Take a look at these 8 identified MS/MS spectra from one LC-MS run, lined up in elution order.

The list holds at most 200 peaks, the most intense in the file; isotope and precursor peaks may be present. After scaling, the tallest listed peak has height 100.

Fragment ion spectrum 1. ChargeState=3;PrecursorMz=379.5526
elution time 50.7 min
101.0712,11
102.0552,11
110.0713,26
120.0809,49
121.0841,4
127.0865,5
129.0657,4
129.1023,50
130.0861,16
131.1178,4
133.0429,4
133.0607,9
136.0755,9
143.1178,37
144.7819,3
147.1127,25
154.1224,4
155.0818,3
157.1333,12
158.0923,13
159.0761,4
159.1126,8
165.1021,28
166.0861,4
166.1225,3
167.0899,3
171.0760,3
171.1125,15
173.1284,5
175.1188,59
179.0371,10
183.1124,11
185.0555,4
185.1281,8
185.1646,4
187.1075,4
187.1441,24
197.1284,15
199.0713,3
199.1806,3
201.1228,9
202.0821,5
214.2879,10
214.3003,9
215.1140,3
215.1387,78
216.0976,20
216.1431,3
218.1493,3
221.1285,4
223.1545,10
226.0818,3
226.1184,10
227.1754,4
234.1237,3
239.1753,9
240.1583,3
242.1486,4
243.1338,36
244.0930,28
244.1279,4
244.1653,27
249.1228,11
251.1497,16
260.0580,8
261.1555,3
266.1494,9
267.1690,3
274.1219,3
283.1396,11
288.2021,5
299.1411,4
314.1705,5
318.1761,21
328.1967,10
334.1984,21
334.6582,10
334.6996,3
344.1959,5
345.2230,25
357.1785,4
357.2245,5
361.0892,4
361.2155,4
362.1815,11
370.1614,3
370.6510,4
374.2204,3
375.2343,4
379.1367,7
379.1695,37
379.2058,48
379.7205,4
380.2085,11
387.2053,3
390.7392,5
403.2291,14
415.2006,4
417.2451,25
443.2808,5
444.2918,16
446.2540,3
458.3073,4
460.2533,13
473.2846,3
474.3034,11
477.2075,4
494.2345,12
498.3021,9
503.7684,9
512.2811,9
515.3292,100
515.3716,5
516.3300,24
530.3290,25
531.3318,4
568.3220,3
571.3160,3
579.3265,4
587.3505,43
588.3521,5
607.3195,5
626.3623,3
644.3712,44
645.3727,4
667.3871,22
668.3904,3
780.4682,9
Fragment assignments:
* 147.1127 = y1 +K
* 261.1555 = y2 +N
* 318.1761 = y3 +G
* 417.2451 = y4 +V
* 530.3290 = y5 +I
* 667.3871 = y6 +H
* 334.1984 = y6(2+)
* 780.4682 = y7 +I
* 390.7392 = y7(2+)
* 512.2811 = y9(2+) +NE
* 357.1785 = b3 +INE
* 607.3195 = b5 +IH
* 129.1023 = y1-18
* 130.0861 = y1-17
* 244.1279 = y2-17
* 446.2540 = y8-18(2+)
* 503.7684 = y9-17(2+)
* 579.3265 = a5
* 102.0552 = E immonium
* 110.0713 = H immonium
* 334.6996 = y6(2+) M+1
* 531.3318 = y5 M+1
* 668.3904 = y6 M+1
Peptide candidates:
  INEIHIVGNK [very likely, 95%]
Mass error: +0.9 ppm

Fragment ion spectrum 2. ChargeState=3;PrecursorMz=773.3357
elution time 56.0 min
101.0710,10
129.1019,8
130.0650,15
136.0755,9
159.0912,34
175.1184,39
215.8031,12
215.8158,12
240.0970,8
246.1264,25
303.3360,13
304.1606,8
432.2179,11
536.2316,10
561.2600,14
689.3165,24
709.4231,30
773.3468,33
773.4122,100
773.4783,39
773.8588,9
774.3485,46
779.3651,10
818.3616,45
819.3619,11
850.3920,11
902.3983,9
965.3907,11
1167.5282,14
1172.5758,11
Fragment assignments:
* 175.1184 = y1 +R
* 304.1606 = y2 +E
* 432.2179 = y3 +Q
* 561.2600 = y4 +E
* 689.3165 = y5 +Q
* 818.3616 = y6 +E
* 965.3907 = y7 +M[+15.9949]
* 779.3651 = b8
* 1167.5282 = b12
* 101.0710 = Q immonium
* 159.0912 = W immonium
* 819.3619 = y6 M+1
Peptide candidates:
  LGEVHDGAATTDWM[+15.9949]EQEQER [near certain, 99%]
Mass error: -2.8 ppm

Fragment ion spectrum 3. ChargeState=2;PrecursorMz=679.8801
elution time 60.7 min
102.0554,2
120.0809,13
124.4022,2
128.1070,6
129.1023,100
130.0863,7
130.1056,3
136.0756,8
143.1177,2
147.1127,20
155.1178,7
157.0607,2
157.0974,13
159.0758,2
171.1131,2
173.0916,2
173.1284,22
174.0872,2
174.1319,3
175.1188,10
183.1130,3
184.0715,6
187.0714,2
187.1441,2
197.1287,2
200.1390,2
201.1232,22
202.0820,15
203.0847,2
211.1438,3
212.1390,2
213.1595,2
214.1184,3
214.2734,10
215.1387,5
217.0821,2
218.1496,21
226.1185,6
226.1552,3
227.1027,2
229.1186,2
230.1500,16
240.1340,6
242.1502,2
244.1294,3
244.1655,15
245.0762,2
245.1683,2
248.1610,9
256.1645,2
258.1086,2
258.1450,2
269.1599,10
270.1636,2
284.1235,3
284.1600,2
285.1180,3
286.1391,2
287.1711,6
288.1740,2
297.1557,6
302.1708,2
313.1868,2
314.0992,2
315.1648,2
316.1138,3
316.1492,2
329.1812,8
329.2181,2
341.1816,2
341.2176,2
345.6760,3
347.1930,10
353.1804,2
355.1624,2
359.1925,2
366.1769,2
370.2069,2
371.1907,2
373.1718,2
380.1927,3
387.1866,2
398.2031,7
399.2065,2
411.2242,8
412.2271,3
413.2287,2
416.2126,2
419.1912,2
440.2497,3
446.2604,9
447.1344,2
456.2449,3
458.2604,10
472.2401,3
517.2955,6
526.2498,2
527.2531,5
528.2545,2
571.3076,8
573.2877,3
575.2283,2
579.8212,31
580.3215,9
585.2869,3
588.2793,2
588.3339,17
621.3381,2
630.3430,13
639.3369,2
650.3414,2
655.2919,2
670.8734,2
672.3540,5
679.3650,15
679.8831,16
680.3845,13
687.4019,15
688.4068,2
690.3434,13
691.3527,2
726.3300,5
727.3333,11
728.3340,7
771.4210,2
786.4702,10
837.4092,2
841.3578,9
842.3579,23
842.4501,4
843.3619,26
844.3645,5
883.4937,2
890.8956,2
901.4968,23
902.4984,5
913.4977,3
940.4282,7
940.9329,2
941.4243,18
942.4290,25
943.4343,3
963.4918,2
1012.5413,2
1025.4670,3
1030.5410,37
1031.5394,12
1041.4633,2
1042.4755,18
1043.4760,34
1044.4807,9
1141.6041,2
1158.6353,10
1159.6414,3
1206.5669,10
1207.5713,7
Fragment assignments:
* 147.1127 = y1 +K
* 218.1496 = y2 +A
* 347.1930 = y3 +E
* 446.2604 = y4 +V
* 517.2955 = y5 +A
* 588.3339 = y6 +A
* 687.4019 = y7 +V
* 786.4702 = y8 +V
* 901.4968 = y9 +D
* 1030.5410 = y10 +E
* 1158.6353 = y11 +K
* 579.8212 = y11(2+)
* 630.3430 = y12(2+) +T
* 201.1232 = b2 +VT
* 329.2181 = b3 +K
* 458.2604 = b4 +E
* 573.2877 = b5 +D
* 672.3540 = b6 +V
* 771.4210 = b7 +V
* 913.4977 = b9 +AA
* 1141.6041 = b11 +VE
* 571.3076 = b11(2+)
* 129.1023 = y1-18
* 130.0863 = y1-17
* 200.1390 = y2-18
* 329.1812 = y3-18
* 883.4937 = y9-18
* 621.3381 = y12-18(2+)
* 183.1130 = b2-18
* 440.2497 = b4-18
* 173.1284 = a2
* 670.8734 = precursor-18(2+)
* 679.8831 = precursor(2+)
* 242.1502 = int(VAA)
* 341.1816 = int(TKE-18)
* 341.2176 = int(VVAA)
* 355.1624 = int(KED-18)
* 359.1925 = int(TKE)
* 371.1907 = int(AAVE)
* 373.1718 = int(KED)
* 472.2401 = int(KEDV)
* 102.0554 = E immonium
* 130.1056 = y1-18 M+1
* 174.1319 = a2 M+1
* 580.3215 = y11(2+) M+1
* 680.3845 = precursor(2+) M+1
* 688.4068 = y7 M+1
* 902.4984 = y9 M+1
* 1031.5394 = y10 M+1
* 1159.6414 = y11 M+1
Peptide candidates:
  VTKEDVVAAVEAK [near certain, 99%]
Mass error: +0.3 ppm

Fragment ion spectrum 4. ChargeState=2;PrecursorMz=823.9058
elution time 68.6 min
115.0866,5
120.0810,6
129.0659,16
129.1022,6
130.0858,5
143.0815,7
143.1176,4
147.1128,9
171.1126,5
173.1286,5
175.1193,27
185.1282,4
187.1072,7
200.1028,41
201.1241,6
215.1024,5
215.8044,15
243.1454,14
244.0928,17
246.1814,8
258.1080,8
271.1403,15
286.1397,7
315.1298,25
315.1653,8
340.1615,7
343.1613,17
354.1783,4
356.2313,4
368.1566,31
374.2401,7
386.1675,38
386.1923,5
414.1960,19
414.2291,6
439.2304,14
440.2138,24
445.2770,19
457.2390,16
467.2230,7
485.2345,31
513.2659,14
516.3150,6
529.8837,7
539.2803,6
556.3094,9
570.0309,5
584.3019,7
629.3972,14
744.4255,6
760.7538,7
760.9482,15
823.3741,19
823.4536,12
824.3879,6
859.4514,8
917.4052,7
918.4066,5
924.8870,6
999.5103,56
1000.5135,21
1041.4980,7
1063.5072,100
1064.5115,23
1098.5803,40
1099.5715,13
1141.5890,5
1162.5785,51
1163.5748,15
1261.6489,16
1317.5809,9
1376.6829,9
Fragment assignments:
* 147.1128 = y1 +K
* 246.1814 = y2 +V
* 374.2401 = y3 +Q
* 445.2770 = y4 +A
* 516.3150 = y5 +A
* 629.3972 = y6 +L
* 744.4255 = y7 +D
* 859.4514 = y8 +D
* 1063.5072 = y10 +GM[+15.9949]
* 1162.5785 = y11 +V
* 1261.6489 = y12 +V
* 1376.6829 = y13 +D
* 143.0815 = b2 +AA
* 200.1028 = b3 +G
* 271.1403 = b4 +A
* 386.1675 = b5 +D
* 485.2345 = b6 +V
* 584.3019 = b7 +V
* 129.1022 = y1-18
* 130.0858 = y1-17
* 356.2313 = y3-18
* 999.5103 = y10-64
* 1098.5803 = y11-64
* 368.1566 = b5-18
* 467.2230 = b6-18
* 115.0866 = a2
* 243.1454 = a4
* 457.2390 = a6
* 556.3094 = a7
* 129.0659 = int(AG)
* 185.1282 = int(LA)
* 187.1072 = int(DV-28)
* 215.1024 = int(DV)
* 244.0928 = int(GAD)
* 286.1397 = int(ADV)
* 315.1298 = int(AGAD)
* 343.1613 = int(GADV)
* 1000.5135 = y10-64 M+1
* 1064.5115 = y10 M+1
* 1163.5748 = y11 M+1
Peptide candidates:
  AAGADVVGM[+15.9949]DDLAAQVK [near certain, 99%]
Mass error: -0.7 ppm

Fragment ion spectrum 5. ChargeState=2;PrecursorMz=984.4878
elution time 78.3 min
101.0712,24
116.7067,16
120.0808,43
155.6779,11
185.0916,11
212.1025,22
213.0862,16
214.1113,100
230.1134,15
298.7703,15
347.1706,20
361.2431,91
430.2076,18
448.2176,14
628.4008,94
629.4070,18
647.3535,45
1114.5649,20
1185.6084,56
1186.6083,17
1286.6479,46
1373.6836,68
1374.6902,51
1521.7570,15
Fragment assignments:
* 361.2431 = y3 +TIK
* 628.4008 = y6 +PAV
* 1114.5649 = y10
* 1185.6084 = y11 +A
* 1286.6479 = y12 +T
* 1373.6836 = y13 +S
* 347.1706 = b3 +FAQ
* 448.2176 = b4 +T
* 430.2076 = b4-18
* 212.1025 = int(QT-18)
* 230.1134 = int(QT)
* 101.0712 = Q immonium
* 120.0808 = F immonium
* 629.4070 = y6 M+1
* 1186.6083 = y11 M+1
* 1374.6902 = y13 M+1
Peptide candidates:
  FAQTFSTAEDNQPAVTIK [very likely, 90%]
Mass error: -1.3 ppm

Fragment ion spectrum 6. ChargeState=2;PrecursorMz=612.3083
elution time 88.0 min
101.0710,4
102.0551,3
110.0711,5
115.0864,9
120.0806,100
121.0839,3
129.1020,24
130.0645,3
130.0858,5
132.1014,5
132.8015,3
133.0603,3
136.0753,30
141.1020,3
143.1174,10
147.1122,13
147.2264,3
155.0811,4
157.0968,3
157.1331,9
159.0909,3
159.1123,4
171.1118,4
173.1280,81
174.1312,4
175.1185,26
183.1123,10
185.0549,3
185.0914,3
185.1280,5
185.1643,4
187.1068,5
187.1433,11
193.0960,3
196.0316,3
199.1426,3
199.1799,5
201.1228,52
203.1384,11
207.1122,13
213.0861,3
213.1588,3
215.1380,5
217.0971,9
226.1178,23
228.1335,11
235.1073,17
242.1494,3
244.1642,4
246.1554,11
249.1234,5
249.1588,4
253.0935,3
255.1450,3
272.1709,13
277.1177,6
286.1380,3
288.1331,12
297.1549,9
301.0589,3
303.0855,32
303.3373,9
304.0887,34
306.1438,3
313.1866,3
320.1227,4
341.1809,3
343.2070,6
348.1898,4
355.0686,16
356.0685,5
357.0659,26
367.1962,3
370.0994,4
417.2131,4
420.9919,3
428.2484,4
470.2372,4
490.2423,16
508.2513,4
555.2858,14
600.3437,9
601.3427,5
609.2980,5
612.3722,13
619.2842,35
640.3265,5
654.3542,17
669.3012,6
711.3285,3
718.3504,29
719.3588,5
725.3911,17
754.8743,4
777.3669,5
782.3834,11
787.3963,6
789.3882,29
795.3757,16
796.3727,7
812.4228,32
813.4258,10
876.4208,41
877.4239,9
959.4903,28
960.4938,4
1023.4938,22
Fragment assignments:
* 175.1185 = y1 +R
* 272.1709 = y2 +P
* 343.2070 = y3 +A
* 490.2423 = y4 +M[+15.9949]
* 619.2842 = y5 +E
* 718.3504 = y6 +V
* 789.3882 = y7 +A
* 876.4208 = y8 +S
* 1023.4938 = y9 +F
* 201.1228 = b2 +SL
* 348.1898 = b3 +F
* 255.1450 = y2-17
* 555.2858 = y5-64
* 654.3542 = y6-64
* 725.3911 = y7-64
* 812.4228 = y8-64
* 959.4903 = y9-64
* 183.1123 = b2-18
* 417.2131 = b4-18
* 173.1280 = a2
* 143.1174 = int(AV-28)
* 171.1118 = int(AV)
* 207.1122 = int(FS-28)
* 217.0971 = int(FS-18)
* 235.1073 = int(FS)
* 288.1331 = int(FSA-18)
* 306.1438 = int(FSA)
* 102.0551 = E immonium
* 120.0806 = F immonium
* 121.0839 = F immonium M+1
* 174.1312 = a2 M+1
* 719.3588 = y6 M+1
* 813.4258 = y8-64 M+1
* 877.4239 = y8 M+1
* 960.4938 = y9-64 M+1
Peptide candidates:
  SLFSAVEM[+15.9949]APR [near certain, 99%]
Mass error: +0.4 ppm

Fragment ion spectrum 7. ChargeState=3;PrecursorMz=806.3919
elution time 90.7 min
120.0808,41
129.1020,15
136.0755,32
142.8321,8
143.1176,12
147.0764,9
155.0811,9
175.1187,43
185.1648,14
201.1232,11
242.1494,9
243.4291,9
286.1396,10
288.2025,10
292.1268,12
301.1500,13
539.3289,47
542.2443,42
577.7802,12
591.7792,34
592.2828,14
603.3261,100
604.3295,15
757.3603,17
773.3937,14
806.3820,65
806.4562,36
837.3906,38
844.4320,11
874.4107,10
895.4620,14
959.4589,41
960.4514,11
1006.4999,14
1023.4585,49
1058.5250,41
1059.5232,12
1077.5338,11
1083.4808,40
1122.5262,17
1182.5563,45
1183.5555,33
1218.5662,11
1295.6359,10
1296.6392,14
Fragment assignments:
* 175.1187 = y1 +R
* 288.2025 = y2 +I
* 603.3261 = y5 +PAM[+15.9949]
* 837.3906 = y7 +SM[+15.9949]
* 1023.4585 = y9 +DA
* 1122.5262 = y10 +V
* 757.3603 = b7
* 1083.4808 = b10 +PND
* 542.2443 = b10(2+)
* 1182.5563 = b11 +V
* 591.7792 = b11(2+)
* 1295.6359 = b12 +I
* 539.3289 = y5-64
* 773.3937 = y7-64
* 844.4320 = y8-64
* 959.4589 = y9-64
* 1058.5250 = y10-64
* 143.1176 = a2
* 286.1396 = int(VDA)
* 120.0808 = F immonium
* 592.2828 = b11(2+) M+1
* 604.3295 = y5 M+1
* 1059.5232 = y10-64 M+1
* 1183.5555 = b11 M+1
* 1296.6392 = b12 M+1
Peptide candidates:
  GITNFHSPNDVIVDASM[+15.9949]PAM[+15.9949]IR [very likely, 90%]
Mass error: +1.0 ppm

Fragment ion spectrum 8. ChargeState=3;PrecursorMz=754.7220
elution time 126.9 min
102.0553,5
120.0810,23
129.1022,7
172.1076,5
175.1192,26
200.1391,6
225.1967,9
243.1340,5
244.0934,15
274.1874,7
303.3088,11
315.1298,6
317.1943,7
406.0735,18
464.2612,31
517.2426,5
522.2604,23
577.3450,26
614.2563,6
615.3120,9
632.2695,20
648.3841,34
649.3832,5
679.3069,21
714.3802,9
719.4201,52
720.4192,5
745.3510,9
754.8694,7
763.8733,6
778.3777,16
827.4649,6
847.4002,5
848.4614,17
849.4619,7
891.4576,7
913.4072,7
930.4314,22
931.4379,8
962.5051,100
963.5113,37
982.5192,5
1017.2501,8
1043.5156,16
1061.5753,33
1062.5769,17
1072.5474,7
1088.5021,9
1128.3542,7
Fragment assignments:
* 175.1192 = y1 +R
* 317.1943 = y3 +AA
* 464.2612 = y4 +F
* 577.3450 = y5 +L
* 648.3841 = y6 +A
* 719.4201 = y7 +A
* 848.4614 = y8 +E
* 962.5051 = y9 +N
* 1061.5753 = y10 +V
* 1088.5021 = b12
* 244.0934 = int(NE)
* 315.1298 = int(NEA)
* 517.2426 = int(PGFSGA)
* 102.0553 = E immonium
* 120.0810 = F immonium
* 649.3832 = y6 M+1
* 720.4192 = y7 M+1
* 849.4619 = y8 M+1
* 963.5113 = y9 M+1
* 1062.5769 = y10 M+1
Peptide candidates:
  GTPGFSGADLANLVNEAALFAAR [very likely, 90%]
Mass error: +0.1 ppm

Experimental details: The peptides come from proteins digested with trypsin. Tandem mass spectra were obtained on Q Exactive HF.